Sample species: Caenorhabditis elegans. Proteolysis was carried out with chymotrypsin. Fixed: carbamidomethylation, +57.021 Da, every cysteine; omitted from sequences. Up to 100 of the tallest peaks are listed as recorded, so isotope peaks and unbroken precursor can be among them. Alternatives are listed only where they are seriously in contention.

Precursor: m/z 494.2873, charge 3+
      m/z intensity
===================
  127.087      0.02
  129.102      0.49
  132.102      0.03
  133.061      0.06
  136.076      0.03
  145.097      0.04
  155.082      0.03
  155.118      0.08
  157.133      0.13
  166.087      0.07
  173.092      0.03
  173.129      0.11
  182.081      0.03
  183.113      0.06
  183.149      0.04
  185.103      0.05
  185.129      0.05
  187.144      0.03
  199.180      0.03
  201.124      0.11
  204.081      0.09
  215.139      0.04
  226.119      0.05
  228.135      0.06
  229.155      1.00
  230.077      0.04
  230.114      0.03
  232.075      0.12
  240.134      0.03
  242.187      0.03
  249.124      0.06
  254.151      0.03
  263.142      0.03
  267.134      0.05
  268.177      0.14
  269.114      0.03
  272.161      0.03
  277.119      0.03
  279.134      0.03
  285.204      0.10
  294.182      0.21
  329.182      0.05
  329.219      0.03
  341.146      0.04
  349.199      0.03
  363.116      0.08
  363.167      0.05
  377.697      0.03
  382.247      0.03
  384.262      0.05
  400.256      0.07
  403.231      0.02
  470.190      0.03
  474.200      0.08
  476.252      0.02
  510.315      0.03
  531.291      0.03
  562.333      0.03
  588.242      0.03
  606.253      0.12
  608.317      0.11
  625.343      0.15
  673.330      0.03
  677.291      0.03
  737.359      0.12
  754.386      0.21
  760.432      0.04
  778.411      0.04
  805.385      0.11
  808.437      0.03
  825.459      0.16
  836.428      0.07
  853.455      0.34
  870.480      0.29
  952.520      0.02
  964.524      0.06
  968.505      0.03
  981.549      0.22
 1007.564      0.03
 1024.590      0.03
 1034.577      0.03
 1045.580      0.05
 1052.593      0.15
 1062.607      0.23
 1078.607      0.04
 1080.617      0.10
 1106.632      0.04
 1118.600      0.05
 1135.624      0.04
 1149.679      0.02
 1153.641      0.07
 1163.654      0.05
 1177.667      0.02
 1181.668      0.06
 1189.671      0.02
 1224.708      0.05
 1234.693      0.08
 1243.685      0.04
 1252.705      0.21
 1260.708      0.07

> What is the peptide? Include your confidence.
{"KRPQDEVKVTAPL": "very strong"}

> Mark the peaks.
y1 (132.102), y2 (229.155), b2 (285.204), b4 (510.315), b5 (625.343), b6 (754.386), b6++ (377.697), b7 (853.455), b8 (981.549), b9 (1080.617), b10 (1181.668), b11 (1252.705), b2-NH3 (268.177), b5-NH3 (608.317), b6-NH3 (737.359), b7-NH3 (836.428), b8-NH3 (964.524), b9-H2O (1062.607), b10-H2O (1163.654), b11-H2O (1234.693), a7 (825.459), a11 (1224.708), TA-CO internal (145.097), TA-H2O internal (155.082), TA internal (173.092), VT-CO internal (173.129), VT-H2O internal (183.113), VT internal (201.124), PQ internal (226.119), VTA-H2O internal (254.151), VTA internal (272.161), KVT internal (329.219), PQD internal (341.146), KVTA internal (400.256), PQDE internal (470.190)

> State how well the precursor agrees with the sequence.
A theoretical m/z of 494.2876 puts the error at -0.6 ppm.

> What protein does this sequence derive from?
U4/U6 small nuclear ribonucleoprotein Prp31 (prp-31, Q9N592), residues 81 to 93.

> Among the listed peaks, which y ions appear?
y1 and y2.

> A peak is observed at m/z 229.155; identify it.
m/z 229.155 is labelled y2, which refers to the last 2 residues (PL), charge 1+.